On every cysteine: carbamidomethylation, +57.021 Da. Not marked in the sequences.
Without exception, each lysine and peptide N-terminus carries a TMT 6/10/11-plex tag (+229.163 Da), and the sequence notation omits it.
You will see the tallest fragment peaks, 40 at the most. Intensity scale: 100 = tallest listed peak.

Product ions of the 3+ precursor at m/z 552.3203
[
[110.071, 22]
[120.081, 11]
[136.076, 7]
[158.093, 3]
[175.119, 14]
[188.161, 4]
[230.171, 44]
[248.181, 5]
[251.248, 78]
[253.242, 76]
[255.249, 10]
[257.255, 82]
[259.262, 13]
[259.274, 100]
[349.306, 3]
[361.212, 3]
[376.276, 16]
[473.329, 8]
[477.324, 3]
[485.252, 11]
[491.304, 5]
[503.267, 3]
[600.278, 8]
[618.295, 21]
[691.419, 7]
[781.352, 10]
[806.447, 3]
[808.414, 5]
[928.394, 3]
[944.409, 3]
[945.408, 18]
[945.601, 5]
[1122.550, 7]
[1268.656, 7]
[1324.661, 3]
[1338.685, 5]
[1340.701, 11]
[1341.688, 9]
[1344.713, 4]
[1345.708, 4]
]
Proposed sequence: MMKDTVDK, probability 90%
Mods: only the fixed ones
Molecular formula: C63[13C]12H130N13[15N]3O20S2
Precursor error: -0.7 ppm
Bonds covered: 5 of 7
Protein's organism: Mytilus galloprovincialis
Measured neutral mass: 1653.939 Da
Matched peaks: 230.171 tag ion | 361.212 b1 | 376.276 y1 | 491.304 y2 | 691.419 y4 | 806.447 y5

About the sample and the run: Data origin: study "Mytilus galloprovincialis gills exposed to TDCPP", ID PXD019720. The origin of the sample is Mytilus galloprovincialis. The sample: run type: fraction series; material: gills; mixed conditions: control, solvent control (acetone) and TDCPP 10 µg/L at 7 and 28 days; extract: high pH reversed-phase peptide fraction; fraction: fraction 6. The digestion used trypsin. MS/MS acquired on LTQ Orbitrap Elite.